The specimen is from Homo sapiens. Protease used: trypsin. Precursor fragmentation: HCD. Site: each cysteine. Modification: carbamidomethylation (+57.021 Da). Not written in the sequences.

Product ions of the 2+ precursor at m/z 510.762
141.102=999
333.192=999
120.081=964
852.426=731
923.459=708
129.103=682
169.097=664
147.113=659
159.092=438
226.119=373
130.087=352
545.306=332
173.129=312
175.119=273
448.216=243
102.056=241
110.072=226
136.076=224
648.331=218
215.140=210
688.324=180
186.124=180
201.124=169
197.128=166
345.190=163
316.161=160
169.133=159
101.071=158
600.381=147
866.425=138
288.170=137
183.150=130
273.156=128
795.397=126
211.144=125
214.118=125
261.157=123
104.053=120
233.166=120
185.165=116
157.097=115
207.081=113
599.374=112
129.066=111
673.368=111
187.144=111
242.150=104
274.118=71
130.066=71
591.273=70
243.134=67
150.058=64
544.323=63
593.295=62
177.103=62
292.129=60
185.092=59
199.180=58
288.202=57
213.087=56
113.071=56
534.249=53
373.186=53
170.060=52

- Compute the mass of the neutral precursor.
  1019.509 Da, from (m/z − 1.00728) × 2.

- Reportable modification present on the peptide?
  No reportable modification.

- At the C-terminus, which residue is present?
  Lysine, K.

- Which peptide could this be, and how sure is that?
  PAGFSLDWK - 0.99

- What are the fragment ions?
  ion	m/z
y(1)	147.113
y(2)	333.192
y(3)	448.216
y(5)	648.331
y(6)	795.397
y(7)	852.426
y(8)	923.459
b(2)	169.097
b(3)	226.119
b(4)	373.186
b(7)	688.324
y(1)-H2O	129.103
y(1)-NH3	130.087
y(2)-NH3	316.161
a(2)	141.102
a(4)	345.190
int AG-CO	101.071
int AG	129.066
int SL-CO	173.129
int SL	201.124
int GFS-H2O	274.118
int GFS	292.129
imm. F	120.081
imm. W	159.092

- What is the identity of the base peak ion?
  Ion: a(2). m/z: 141.102. Corresponds to the first 2 residues (PA), charge 1+, minus CO.

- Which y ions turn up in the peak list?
  y1, y2, y3, y5, y6, y7 and y8.

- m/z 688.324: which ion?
  m/z 688.324 represents b(7), namely the first 7 residues (PAGFSLD), charge 1+.